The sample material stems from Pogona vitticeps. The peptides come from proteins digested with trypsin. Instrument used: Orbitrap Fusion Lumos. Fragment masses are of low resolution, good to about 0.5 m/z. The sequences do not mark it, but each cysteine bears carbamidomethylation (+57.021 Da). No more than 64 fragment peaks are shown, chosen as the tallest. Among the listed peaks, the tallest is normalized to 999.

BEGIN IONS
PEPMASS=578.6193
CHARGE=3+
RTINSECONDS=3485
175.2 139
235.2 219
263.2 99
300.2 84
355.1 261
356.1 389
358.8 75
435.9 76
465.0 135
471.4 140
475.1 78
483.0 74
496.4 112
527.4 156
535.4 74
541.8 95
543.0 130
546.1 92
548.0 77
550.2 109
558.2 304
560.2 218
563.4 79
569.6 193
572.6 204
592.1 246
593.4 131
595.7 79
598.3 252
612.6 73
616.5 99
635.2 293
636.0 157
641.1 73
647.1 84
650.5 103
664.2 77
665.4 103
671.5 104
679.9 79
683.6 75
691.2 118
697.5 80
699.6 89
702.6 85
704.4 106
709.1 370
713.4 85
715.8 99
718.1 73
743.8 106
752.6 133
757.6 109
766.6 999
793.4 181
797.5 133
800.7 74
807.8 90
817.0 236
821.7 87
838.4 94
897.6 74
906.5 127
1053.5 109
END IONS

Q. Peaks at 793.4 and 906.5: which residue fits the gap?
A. Peak-to-peak difference 113.1; matches leucine or isoleucine (L/I), residue mass 113.1.

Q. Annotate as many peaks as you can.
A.
ion	m/z
y5+	593.4
y7+	793.4
y8+	906.5
y9+	1053.5
y9++	527.4
y10++	592.1
y12++	709.1
y13++	766.6
y14++	817.0
b8++	471.4
b13++	743.8
a2+	175.2
b4+ or y4+	465.0
y11++ or b11++	635.2
precursor-H2O+++	572.6

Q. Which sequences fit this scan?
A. TTDFSEFLSIKGCTK
Posterior probability: 99%
Also possible: n/a